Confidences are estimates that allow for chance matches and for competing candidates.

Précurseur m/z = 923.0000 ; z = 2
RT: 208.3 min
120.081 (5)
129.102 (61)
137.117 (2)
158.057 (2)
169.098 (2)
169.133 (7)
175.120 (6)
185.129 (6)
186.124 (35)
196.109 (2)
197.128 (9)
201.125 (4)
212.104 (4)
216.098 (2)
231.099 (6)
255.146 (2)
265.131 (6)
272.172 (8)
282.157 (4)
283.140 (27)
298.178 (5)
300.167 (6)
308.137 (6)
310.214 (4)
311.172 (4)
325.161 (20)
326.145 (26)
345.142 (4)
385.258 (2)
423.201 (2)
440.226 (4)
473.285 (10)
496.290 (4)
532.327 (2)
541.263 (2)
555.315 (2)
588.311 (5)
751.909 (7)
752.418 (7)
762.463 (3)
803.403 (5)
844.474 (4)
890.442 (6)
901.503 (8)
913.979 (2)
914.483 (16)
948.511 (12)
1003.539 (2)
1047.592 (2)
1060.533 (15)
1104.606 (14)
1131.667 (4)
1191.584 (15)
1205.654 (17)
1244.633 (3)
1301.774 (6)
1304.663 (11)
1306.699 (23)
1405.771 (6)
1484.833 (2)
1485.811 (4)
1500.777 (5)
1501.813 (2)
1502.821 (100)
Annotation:
| m/z | ion |
|---|---|
| 120.08 | imm F |
| 158.06 | b1 |
| 169.13 | int. PV-CO |
| 175.12 | y1 |
| 186.12 | int. GK |
| 197.13 | int. PV |
| 201.13 | int. VT |
| 231.10 | int. ET |
| 255.15 | y2-NH3 |
| 272.17 | y2 |
| 298.18 | int. PVT |
| 325.16 | b3-H2O |
| 326.15 | b3-NH3 |
| 385.26 | y3 |
| 423.20 | b4-NH3 |
| 440.23 | b4 |
| 532.33 | y4 |
| 555.32 | int. PVTTGV |
| 751.91 | y14++ |
| 844.47 | y16++ |
| 914.48 | parent-NH3++ |
| 948.51 | y8 |
| 1047.59 | y9 |
| 1104.61 | y10 |
| 1205.65 | y11 |
| 1306.70 | y12 |
| 1405.77 | y13 |
| 1485.81 | y14-NH3 |
| 1502.82 | y14 |
Proposed peptide: [Carbamyl]-NGKPVTTGVSETVFLPR - almost certain
Modified residues: carbamylation on the N-terminus
Monoisotopic mass: 1843.9792 Da
Precursor mass error: +3.4 ppm
Matched intensity: 58%
Taxon: Homo sapiens

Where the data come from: Sampled organism(s): Homo sapiens. Experimental condition: material: formalin-fixed paraffin-embedded tumor tissue; clinical group: diffuse large B-cell lymphoma; mixed: patient tumor and super-SILAC cell line standard; extract: tryptic peptides, strong anion exchange fractionation. The proteins were cleaved with trypsin. Fragmented by HCD.